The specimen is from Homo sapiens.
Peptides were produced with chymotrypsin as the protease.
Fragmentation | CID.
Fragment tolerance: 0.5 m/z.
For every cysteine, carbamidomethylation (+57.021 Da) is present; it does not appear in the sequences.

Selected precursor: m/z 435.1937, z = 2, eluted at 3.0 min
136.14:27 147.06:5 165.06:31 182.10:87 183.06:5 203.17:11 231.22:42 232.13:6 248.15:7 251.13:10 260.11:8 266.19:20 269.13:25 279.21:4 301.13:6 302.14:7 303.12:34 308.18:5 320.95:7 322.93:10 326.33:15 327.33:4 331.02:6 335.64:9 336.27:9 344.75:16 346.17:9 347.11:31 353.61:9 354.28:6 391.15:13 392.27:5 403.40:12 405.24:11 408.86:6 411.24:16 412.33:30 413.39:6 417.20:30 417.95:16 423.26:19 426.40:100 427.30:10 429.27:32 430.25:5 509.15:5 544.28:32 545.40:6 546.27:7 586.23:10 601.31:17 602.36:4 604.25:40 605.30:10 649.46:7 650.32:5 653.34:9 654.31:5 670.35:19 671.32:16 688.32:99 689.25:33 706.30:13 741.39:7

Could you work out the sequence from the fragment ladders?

The precursor at m/z 435.1937 with charge 2+ has a neutral mass of 868.373 Da.

y series, C-terminal residue first, counted from water plus a proton (19.018):
y1 182.10: +163.08 = Y
y2 269.13: +87.03 = S
y(n) 604.25: +335.12 = residues not identified by this step
y(n) 741.39: +137.14 = H
MH+ minus the last y ion: 127.99 = K/Q

b-ion ladder, read starting at the N-terminus, from a single proton (1.007):
b2 266.19: +265.18 = possibly H + K/Q (order not shown)
b3 429.27: +163.08 = Y
b4 544.28: +115.01 = D
b5 601.31: +57.03 = G
b6 688.32: +87.01 = S
Last b -> MH+ - H2O (whole peptide): 163.05 = Y

The spectrum is assigned to KHYDGSY, calculated mass 868.372 Da. The ladders do not distinguish K from Q.

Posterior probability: 0.99
Peak annotations:
- precursor-H2O 2+, 426.40
- b6, 688.32
- y1, 182.10
- y5, 604.25
- b6 13C, 689.25
- b4, 544.28
- b3, 429.27
- imm Y, 136.14
- y2, 269.13
- b2, 266.19
- b6-H2O, 670.35
- b5, 601.31
- b3-H2O, 411.24
- y5 13C, 605.30
- y2-H2O, 251.13
- y5-H2O, 586.23
- y6, 741.39
- b2-H2O, 248.15
- b4 13C, 545.40
- b3 13C, 430.25
- y3-H2O, 308.18
- b5 13C, 602.36